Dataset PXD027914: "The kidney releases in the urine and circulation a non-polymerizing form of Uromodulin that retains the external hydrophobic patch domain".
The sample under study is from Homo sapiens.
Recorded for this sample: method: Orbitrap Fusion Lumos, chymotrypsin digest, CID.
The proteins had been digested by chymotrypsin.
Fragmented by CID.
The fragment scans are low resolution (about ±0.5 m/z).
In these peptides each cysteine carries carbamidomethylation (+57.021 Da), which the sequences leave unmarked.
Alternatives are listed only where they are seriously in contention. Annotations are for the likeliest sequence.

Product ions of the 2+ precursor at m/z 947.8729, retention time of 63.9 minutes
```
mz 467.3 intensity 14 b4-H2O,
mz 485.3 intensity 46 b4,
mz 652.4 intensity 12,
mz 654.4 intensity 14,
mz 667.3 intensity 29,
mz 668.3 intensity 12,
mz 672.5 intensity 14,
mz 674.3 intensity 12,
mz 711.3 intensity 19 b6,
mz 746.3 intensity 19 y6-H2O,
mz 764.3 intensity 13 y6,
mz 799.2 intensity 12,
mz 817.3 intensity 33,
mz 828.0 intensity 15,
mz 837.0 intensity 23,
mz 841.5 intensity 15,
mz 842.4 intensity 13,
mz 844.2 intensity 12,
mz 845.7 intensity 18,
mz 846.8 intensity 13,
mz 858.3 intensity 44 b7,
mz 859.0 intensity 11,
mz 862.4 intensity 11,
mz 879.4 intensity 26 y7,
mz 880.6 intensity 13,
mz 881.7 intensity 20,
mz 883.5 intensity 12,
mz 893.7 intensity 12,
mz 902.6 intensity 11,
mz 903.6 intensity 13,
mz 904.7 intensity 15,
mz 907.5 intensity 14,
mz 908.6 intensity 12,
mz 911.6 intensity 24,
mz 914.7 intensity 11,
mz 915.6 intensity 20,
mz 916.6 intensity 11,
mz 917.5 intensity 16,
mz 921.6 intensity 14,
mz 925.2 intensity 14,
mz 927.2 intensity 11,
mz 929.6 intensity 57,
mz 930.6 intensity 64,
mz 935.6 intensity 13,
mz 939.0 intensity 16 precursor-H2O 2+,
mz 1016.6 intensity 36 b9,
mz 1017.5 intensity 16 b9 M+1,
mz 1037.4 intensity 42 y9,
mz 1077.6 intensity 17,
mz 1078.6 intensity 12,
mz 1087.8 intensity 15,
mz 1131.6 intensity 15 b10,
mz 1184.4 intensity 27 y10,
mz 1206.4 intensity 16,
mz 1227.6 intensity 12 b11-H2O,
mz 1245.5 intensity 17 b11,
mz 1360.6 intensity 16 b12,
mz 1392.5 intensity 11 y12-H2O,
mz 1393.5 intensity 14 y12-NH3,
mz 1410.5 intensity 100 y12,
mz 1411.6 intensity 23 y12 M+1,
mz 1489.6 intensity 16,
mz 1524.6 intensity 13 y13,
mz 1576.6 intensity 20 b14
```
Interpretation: QELNPEM[+15.9949]GTDNDSENW - 0.99
Formula: C76H111N21O34S
Intensity explained: 44%
Residues the ladder does not order: Q1-L3, P5-E6, G8-T9, S13-E14, N15-W16